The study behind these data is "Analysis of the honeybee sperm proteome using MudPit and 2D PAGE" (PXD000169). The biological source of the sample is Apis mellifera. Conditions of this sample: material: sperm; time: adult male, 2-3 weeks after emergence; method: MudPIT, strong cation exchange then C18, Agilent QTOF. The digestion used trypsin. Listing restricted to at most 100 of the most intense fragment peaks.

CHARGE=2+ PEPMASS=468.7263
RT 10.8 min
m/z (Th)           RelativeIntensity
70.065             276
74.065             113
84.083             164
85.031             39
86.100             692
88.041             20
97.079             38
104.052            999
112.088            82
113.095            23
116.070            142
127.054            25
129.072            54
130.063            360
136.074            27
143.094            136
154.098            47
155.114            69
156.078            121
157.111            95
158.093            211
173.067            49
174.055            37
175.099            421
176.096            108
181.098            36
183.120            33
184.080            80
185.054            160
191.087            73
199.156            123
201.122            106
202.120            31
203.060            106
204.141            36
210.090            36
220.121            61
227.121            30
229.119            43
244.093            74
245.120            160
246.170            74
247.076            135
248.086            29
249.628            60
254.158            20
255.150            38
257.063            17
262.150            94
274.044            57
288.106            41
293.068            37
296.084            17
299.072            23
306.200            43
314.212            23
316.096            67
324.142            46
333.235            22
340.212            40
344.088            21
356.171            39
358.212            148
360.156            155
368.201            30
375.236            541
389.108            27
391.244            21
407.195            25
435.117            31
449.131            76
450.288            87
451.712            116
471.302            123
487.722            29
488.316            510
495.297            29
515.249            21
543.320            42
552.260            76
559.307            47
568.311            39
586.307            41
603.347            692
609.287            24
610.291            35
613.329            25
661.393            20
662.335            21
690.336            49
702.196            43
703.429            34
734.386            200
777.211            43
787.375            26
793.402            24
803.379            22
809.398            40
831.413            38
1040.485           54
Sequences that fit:
1. DSMDIISR, very strong
Mods: none; Chemical formula: C37H65N11O15S; Precursor mass error: -0.2 ppm; Explained intensity: 47%; Backbone bonds with an ion: 5 of 7; Order taken from the database: D1-S2, S7-R8
Peak identities: 104.052 is imm(M), 603.347 is y5, 375.236 is y3, 488.316 is y4, 158.093 is y1-NH3, 734.386 is y6, 185.054 is b2-H2O, 245.120 is y2-NH3, 360.156 is int(MDI), 358.212 is y3-NH3, 247.076 is int(MD), 471.302 is y4-NH3, 201.122 is int(IS), 203.060 is b2, 157.111 is y1-H2O, 262.150 is y2, 112.088 is imm(R-NH3), 449.131 is b4, 316.096 is b3-H2O, 229.119 is int(DI), 586.307 is y5-NH3, 314.212 is int(IIS), 88.041 is a1